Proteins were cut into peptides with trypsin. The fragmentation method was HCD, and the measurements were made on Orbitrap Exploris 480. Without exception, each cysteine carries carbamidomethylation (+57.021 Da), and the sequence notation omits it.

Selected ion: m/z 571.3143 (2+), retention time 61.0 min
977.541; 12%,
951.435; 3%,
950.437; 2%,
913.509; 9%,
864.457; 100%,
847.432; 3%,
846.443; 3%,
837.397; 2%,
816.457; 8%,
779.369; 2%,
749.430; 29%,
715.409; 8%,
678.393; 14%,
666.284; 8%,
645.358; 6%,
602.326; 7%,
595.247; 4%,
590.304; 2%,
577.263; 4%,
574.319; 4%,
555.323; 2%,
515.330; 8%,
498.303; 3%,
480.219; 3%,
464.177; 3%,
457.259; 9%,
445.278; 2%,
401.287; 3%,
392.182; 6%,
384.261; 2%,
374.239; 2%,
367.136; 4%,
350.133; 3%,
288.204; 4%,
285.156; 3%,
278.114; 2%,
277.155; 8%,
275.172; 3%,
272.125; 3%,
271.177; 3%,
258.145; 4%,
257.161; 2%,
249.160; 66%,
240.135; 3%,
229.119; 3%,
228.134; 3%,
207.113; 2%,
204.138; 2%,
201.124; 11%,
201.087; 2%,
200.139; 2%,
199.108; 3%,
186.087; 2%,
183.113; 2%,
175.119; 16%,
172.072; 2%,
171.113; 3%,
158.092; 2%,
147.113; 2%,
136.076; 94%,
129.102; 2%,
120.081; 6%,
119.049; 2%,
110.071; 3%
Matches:
- DLPTLNAERL 85%
Mods: none
Backbone bonds with an ion: 5 of 9
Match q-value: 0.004
Residues whose order the peaks leave open: D1-L2, N6-E8, R9-L10
Matched peaks:
a2	201.124
y8^2+	457.259
y8	913.509
y7	816.457
y6	715.409
y5	602.326
y2	288.204
b2	229.119
y2-NH3	271.177
b8-NH3	837.397